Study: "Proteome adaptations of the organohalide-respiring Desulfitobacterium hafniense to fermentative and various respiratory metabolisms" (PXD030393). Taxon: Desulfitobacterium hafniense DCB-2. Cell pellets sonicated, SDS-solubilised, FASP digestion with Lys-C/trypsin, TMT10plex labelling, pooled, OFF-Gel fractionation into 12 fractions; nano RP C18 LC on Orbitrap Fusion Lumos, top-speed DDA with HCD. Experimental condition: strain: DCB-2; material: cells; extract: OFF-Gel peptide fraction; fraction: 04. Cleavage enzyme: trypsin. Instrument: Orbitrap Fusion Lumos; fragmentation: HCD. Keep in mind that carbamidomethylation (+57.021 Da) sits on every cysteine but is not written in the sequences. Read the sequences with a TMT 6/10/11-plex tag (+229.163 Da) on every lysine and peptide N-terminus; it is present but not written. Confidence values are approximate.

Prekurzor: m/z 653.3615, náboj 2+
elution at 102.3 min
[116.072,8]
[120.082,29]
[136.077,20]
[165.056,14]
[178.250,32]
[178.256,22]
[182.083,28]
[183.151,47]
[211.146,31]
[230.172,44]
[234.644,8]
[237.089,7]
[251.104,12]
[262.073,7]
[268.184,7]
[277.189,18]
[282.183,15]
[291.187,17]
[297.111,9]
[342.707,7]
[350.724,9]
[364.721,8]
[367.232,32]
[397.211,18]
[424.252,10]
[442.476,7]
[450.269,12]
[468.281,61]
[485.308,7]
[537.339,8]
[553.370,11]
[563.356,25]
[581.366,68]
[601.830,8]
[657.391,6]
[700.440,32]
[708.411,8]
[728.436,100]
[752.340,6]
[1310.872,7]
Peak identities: 182.08 (y1), 297.11 (y2), 367.23 (b1), 468.28 (b2), 581.37 (b3), 728.44 (b4), 364.72 (b4^2+), 450.27 (b2-H2O), 563.36 (b3-H2O), 553.37 (a3), 700.44 (a4), 183.15 (internal PL-CO), 211.15 (internal PL), 282.18 (internal PLA), 397.21 (internal PLAD), 120.08 (imm(F)), 136.08 (imm(Y)), 230.17 (intact tag)
Leading candidate: HTLFPLADY (very high)
Modified residues: only the fixed ones | Elemental formula: C60[13C]4H93N12[15N]O16 | Monoisotopic mass: 1304.6968 Da | Share of listed intensity explained: 72% | From protein: tRNA-specific 2-thiouridylase MnmA (mnmA, Q24US9) | Protein's organism: Desulfitobacterium hafniense | Neutral mass: 1304.708 Da | Cleavage: one end was not made by the enzyme